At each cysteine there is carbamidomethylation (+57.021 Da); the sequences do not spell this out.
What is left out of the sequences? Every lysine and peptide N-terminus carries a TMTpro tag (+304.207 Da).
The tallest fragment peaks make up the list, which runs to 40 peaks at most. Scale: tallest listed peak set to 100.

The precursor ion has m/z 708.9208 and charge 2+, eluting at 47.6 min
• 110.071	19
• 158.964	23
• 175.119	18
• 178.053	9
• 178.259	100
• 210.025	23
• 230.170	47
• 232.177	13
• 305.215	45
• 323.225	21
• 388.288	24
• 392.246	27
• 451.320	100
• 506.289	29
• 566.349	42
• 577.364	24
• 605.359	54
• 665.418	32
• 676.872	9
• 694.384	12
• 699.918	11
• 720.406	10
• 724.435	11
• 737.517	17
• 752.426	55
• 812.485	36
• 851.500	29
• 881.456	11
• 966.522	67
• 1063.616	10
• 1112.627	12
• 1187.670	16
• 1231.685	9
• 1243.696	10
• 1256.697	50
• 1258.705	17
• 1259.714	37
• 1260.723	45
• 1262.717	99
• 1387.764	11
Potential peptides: {"SNVFVDK": "99%"}
Modifications: only the fixed ones
Monoisotopic mass: 1415.8270 Da
Precursor mass error: +0.1 ppm
Explained intensity: 45%
Backbone bonds with an ion: 6 of 6
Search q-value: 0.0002
Protein match: Myeloid leukemia factor 1 (Mlf1, Q9QWV4)
Location: 248-254
Neutral mass: 1415.827 Da
Stretches of unproven order: none
Peak identities:
451.320	y1
966.522	b6
752.426	b4
605.359	b3
305.215	tag ion
566.349	y2
812.485	y4
665.418	y3
506.289	b2
851.500	b5
392.246	b1
577.364	a3
699.918	prec-H2O^2+
724.435	a4

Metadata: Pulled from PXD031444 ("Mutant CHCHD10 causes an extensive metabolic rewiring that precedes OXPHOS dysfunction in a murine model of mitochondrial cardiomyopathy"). The biological source of the sample is Mus musculus. Protease: trypsin. These are HCD spectra acquired on Orbitrap Fusion Lumos.